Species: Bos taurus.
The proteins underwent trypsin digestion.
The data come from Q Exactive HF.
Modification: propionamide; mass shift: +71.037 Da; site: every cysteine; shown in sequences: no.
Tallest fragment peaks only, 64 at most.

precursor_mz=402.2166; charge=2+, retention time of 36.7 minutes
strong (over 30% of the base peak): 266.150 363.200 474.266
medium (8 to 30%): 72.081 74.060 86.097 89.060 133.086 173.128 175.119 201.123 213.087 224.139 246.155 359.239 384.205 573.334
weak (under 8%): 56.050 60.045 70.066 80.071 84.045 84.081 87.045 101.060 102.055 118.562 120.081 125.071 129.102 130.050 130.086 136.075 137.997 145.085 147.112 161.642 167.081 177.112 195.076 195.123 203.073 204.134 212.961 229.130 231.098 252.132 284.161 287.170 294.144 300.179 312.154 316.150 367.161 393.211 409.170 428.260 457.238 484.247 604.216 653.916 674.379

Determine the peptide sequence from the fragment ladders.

Neutral precursor mass: 802.419 Da, from m/z 402.2166 at charge 2+.

Stepping through the y ions from the C-terminus, beginning from water plus a proton (19.018):
y1 175.119: +156.101 = R
y2 246.155: +71.036 = A
y3 359.239: +113.084 = L/I
y4 474.266: +115.027 = D
y5 573.334: +99.068 = V
y6 674.379: +101.045 = T
From the last y ion to the whole peptide (MH+): 129.05 = perhaps E

b series, reading in from the N-terminus, initial value a proton (1.007):
b1 130.050: +129.043 = perhaps E
b2 231.098: +101.048 = T

The steps fix <129.043>TVDLAR, where a mass stands for residues that they leave open. Any L could be I.

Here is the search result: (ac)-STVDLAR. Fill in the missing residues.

129.043 Da is (ac)-S, whose residues add up to 129.043.
The peptide's calculated mass is 802.418 Da.

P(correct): 99%
What each peak is: immonium S (60.045) | immonium V (72.081) | immonium T (74.060) | immonium L/I (86.097) | a1 (102.055) | b1 (130.050) | int(TV-CO) (173.128) | y1 (175.119) | int(TV) (201.123) | b2-H2O (213.087) | y2-NH3 (229.130) | b2 (231.098) | y2 (246.155) | y5^2 (287.170) | b3-H2O (312.154) | int(TVD) (316.150) | y3 (359.239) | prec-H2O^2 (393.211) | y4-NH3 (457.238) | y4 (474.266) | y5 (573.334) | y6 (674.379)